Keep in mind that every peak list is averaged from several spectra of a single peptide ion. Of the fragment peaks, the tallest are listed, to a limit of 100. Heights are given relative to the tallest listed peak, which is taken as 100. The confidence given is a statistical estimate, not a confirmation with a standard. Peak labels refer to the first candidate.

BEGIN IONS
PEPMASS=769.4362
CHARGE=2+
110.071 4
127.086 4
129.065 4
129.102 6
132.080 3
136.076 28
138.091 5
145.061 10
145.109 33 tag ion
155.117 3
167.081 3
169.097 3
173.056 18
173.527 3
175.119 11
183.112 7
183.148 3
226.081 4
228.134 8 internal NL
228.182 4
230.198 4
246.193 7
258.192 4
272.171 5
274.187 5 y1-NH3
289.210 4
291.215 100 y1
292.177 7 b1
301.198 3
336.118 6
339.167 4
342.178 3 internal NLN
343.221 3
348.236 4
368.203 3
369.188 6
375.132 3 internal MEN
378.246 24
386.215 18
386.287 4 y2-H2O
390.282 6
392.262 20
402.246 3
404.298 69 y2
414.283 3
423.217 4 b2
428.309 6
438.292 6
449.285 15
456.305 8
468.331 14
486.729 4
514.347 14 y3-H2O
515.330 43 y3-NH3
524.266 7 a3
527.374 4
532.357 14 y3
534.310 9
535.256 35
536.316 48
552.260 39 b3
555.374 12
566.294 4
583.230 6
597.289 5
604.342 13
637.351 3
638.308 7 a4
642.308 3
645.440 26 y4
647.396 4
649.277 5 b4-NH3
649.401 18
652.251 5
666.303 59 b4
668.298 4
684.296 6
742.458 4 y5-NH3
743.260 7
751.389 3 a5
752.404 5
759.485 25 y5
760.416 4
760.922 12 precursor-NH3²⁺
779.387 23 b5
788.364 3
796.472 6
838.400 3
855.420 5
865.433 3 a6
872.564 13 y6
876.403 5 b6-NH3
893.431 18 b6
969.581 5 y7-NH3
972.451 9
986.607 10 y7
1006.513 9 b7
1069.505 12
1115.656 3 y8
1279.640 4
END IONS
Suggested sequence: [iTRAQ4plex]-FMENLNLQIK[iTRAQ4plex] [99%]
Modified residues: an iTRAQ 4-plex tag on the N-terminus and an iTRAQ 4-plex tag on K10 | Chemical formula: C64[13C]6H116N16[15N]2O18S | Cleavages seen: 9 of 9 | Order taken from the database: none

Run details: Sample origin: Plasmodium falciparum. Fragmentation technique: HCD.